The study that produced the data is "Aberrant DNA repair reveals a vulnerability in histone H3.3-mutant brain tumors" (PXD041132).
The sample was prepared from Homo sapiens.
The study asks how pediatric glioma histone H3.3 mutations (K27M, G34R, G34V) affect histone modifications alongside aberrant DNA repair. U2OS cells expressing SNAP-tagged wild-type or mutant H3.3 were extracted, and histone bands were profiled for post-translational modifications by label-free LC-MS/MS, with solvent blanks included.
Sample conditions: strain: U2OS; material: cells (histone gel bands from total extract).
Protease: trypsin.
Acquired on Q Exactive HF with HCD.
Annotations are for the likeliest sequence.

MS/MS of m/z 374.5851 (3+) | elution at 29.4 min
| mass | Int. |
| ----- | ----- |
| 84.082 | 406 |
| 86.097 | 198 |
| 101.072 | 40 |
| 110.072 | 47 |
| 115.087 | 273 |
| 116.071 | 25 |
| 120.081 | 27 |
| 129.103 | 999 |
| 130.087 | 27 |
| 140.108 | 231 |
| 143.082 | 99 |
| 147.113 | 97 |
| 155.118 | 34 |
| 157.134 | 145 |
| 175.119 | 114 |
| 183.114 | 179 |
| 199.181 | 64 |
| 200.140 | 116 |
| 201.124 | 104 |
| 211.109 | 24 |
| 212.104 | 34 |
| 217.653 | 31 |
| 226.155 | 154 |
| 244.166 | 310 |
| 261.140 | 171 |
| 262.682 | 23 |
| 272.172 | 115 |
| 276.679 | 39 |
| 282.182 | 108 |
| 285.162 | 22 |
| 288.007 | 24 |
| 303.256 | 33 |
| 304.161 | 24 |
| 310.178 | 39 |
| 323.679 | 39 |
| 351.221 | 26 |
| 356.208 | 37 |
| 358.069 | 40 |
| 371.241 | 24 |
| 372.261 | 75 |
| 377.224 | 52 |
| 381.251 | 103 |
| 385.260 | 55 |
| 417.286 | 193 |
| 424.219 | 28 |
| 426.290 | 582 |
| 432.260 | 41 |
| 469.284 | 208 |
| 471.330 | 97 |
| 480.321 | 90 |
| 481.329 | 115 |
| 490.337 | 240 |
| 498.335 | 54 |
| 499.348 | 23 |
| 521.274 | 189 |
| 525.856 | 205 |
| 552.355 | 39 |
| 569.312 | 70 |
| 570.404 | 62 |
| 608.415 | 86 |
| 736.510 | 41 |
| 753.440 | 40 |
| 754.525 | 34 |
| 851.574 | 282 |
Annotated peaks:
| m/z | ion |
|---|---|
| 147.113 | y1 |
| 244.166 | y2 |
| 372.261 | y3 |
| 471.330 | y4 |
| 570.404 | y5 |
| 754.525 | y6 |
| 851.574 | y7 |
| 426.290 | y7++ |
| 490.337 | y8++ |
| 525.856 | y9++ |
| 143.082 | b2 |
| 552.355 | b5 |
| 276.679 | b5++ |
| 129.103 | y1-H2O |
| 130.087 | y1-NH3 |
| 226.155 | y2-H2O |
| 115.087 | a2 |
| 381.251 | int PK[Propionyl]V |
| 480.321 | int PK[Propionyl]VV |
| 608.415 | int PK[Propionyl]VVK |
| 84.082 | imm K-NH3 |
First choice: AAKPK[Propionyl]VVKPK
Confidence in the match: fairly high
PTMs: propionylation on K5; Elemental formula: C53H96N14O12; Theoretical neutral mass: 1120.7332 Da; Explained intensity: 57%; Bond coverage: 9 of 9; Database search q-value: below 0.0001; Source protein: Histone H1.2 (H1-2, P16403); Position in protein: 197-206; Precursor neutral mass: 1120.733 Da